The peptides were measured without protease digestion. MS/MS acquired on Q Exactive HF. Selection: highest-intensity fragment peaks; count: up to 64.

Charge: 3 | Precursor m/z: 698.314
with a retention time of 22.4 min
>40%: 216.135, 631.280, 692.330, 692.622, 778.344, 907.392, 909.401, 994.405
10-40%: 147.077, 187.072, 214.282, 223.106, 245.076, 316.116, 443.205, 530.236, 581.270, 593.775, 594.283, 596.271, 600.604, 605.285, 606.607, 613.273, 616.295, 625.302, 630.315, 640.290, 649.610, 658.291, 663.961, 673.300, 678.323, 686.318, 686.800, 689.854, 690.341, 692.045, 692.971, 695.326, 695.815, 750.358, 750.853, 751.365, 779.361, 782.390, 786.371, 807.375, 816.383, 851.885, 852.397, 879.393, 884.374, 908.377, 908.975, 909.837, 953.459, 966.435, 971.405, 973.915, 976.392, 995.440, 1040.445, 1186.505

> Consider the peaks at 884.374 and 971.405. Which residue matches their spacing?
The spacing comes out at 87.031. That corresponds to serine (S), residue mass 87.032.

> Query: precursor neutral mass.
Multiplying (m/z − 1.00728) by 3 gives a neutral mass of 2091.920 Da.

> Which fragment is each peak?
147.077 y2 +AG, 884.374 y8, 971.405 y9 +S, 593.775 y11^2+ +SK, 658.291 y12^2+ +E, 443.205 b4, 530.236 b5 +S, 631.280 b6 +T, 778.344 b7 +F, 907.392 b8 +E, 994.405 b9 +S, 605.285 b11^2+ +KS, 686.800 b12^2+ +Y, 750.853 b13^2+ +K, 816.383 b14^2+ +M, 851.885 b15^2+ +A, 909.401 b16^2+ +D, 973.915 b17^2+ +E, 613.273 b6-H2O, 976.392 b9-H2O, 596.271 b11-H2O^2+, 807.375 b14-H2O^2+, 879.393 a8, 692.622 precursor-NH3^3+, 187.072 internal AD, 216.135 internal SK, 245.076 internal DE

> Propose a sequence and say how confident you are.
* NRGDSTFESKSYKMADEAG - 99%

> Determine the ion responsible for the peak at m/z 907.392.
Ion b8 is the peak at m/z 907.392: the first 8 residues (NRGDSTFE), charge 1+.

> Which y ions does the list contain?
y2, y8, y9, y11 and y12.

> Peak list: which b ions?
b4, b5, b6, b7, b8, b9, b11, b12, b13, b14, b15, b16 and b17.

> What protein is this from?
Fibrinogen alpha chain (FGA, P02671), residues 590 to 608.